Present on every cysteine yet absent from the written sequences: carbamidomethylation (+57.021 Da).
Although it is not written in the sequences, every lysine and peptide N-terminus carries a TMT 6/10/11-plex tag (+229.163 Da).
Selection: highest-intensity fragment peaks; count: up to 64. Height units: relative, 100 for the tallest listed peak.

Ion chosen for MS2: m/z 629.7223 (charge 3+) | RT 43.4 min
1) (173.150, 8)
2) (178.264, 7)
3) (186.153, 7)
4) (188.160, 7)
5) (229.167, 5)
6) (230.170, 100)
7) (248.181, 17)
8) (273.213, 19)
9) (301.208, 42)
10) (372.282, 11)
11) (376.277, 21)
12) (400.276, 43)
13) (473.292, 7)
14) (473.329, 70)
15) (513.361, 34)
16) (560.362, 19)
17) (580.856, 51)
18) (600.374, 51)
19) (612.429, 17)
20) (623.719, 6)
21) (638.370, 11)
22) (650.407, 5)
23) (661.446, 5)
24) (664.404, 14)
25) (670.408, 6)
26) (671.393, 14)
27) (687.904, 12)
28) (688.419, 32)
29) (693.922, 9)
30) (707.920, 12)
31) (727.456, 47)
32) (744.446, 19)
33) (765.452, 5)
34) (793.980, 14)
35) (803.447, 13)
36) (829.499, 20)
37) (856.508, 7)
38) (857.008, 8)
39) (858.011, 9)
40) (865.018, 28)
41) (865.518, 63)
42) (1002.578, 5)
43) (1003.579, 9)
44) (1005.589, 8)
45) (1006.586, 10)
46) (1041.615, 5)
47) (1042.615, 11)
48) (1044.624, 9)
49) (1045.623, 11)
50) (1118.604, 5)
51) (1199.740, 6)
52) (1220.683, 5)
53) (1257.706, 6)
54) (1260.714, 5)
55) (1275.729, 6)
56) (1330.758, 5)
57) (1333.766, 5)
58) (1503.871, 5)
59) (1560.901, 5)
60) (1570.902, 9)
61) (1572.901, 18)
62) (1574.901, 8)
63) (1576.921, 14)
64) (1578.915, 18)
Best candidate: AVLVDKDQSPK
Confidence: very high, 99%
Other possibilities: none found
Backbone bonds with an ion: 10 of 10
Assigned peaks: 230.170 [whole tag], 473.329 [y2], 600.374 [b7^2], 580.856 [y6^2], 727.456 [b5], 400.276 [b2], 301.208 [b1], 513.361 [b3], 688.419 [y4], 376.277 [y1], 560.362 [y3], 273.213 [a1], 744.446 [y9^2], 612.429 [b4], 671.393 [y4-NH3], 664.404 [b8^2], 793.980 [y10^2], 803.447 [y5], 687.904 [y8^2], 707.920 [b9^2], 372.282 [a2], 638.370 [y7^2], 473.292 [internal-DK], 1275.729 [y7], 1199.740 [b7], 623.719 [prec-H2O^3], 670.408 [y4-H2O]

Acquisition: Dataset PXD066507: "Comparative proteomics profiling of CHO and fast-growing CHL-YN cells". The sample was prepared from Cricetulus griseus. Experimental condition: tmt channels: CHO-K1-IgG cells, CHL-YN-IgG cells, lung tissue (triplicates); fraction: 12. Cleavage enzyme: trypsin. Instrument and fragmentation method: Orbitrap Fusion Lumos, HCD.